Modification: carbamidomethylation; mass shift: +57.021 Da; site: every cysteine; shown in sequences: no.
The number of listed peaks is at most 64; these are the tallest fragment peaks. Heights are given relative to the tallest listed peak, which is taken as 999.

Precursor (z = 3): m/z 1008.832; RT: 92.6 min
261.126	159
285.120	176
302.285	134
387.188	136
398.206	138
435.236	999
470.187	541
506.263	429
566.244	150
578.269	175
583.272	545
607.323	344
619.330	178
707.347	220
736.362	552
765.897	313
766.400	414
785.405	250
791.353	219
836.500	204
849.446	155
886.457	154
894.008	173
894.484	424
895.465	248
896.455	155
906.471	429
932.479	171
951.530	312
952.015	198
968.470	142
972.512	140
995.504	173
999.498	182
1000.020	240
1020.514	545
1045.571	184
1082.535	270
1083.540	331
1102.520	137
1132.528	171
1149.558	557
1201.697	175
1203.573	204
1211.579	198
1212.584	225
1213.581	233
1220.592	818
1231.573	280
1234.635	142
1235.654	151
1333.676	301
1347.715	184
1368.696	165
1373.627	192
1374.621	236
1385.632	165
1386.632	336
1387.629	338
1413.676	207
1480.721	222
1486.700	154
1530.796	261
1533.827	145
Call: LLDQDTVTSEELSLM[Oxidation]IAENGIETAPYR
Estimated probability: 99%
Modifications: oxidation on M15; Molecular formula: C129H210N32O49S; Calculated monoisotopic mass: 3023.4645 Da; Share of listed intensity explained: 38%; Bond coverage: 14 of 26; Taxon: Ectocarpus siliculosus; Stretches of unproven order: L1-V7, S9-E10, L12-L14, T23-A24, P25-R27
Fragment matches: 261.126: LM[Oxidation] internal; 435.236: y(3); 607.323: y(5); 736.362: y(6); 785.405: b(7); 849.446: y(7); 886.457: b(8); 906.471: y(8); 1020.514: y(9); 1102.520: b(10); 1132.528: y(10)-NH3; 1149.558: y(10); 1203.573: y(11)-NH3; 1220.592: y(11); 1231.573: b(11); 1333.676: y(12); 1413.676: b(13)-H2O; 1480.721: y(13)

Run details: The sample derives from Ectocarpus siliculosus. Recorded for this sample: strain: Ec32; material: histones from isolated nuclei; extract: acid-extracted histones, SDS-PAGE gel band, protease digest. The peptides come from proteins digested with trypsin. Spectra were acquired by HCD fragmentation; the instrument was Q Exactive HF-X.